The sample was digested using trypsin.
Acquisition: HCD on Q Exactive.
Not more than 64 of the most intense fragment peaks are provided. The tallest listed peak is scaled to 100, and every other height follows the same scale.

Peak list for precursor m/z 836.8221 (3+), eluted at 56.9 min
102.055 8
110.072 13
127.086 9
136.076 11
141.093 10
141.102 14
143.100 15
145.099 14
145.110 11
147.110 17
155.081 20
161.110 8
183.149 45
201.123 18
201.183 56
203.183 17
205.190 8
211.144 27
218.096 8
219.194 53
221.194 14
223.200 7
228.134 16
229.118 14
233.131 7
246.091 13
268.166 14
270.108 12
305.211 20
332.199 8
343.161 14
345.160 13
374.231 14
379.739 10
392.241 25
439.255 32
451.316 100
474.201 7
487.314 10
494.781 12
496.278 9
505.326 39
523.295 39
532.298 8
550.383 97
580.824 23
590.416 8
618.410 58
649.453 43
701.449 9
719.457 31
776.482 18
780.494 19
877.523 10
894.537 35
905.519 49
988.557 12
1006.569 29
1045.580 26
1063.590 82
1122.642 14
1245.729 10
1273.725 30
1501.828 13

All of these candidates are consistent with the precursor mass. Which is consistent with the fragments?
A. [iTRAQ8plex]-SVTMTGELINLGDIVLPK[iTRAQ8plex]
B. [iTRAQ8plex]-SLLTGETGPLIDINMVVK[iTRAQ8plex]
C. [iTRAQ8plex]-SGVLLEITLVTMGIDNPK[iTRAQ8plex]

B, [iTRAQ8plex]-SLLTGETGPLIDINMVVK[iTRAQ8plex]. Matching the b and y ions to the spectrum gives 2 for A, 16 for B and 2 for C.

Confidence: 0.99
Annotation: 451.32 (y1 +K[iTRAQ8plex]); 550.38 (y2 +V); 649.45 (y3 +V); 780.49 (y4 +M); 894.54 (y5 +N); 1122.64 (y7 +DI); 392.24 (b1 +[iTRAQ8plex]-S); 505.33 (b2 +L); 618.41 (b3 +L); 719.46 (b4 +T); 776.48 (b5 +G); 905.52 (b6 +E); 1006.57 (b7 +T); 1063.59 (b8 +G); 1273.73 (b10 +PL); 1501.83 (b12 +ID); 439.26 (y5-NH3++); 487.31 (b2-H2O); 701.45 (b4-H2O); 988.56 (b7-H2O); 1045.58 (b8-H2O); 590.42 (a3); 877.52 (a6); 1245.73 (a10); 127.09 (internal GP-CO); 155.08 (internal GP); 183.15 (internal PL-CO); 201.12 (internal ID-CO); 211.14 (internal PL); 218.10 (internal NM-CO); 228.13 (internal IN); 229.12 (internal ID); 246.09 (internal NM); 268.17 (internal GPL); 343.16 (internal DIN); 345.16 (internal NMV); 474.20 (internal DINM); 102.06 (imm E); 305.21 (whole tag)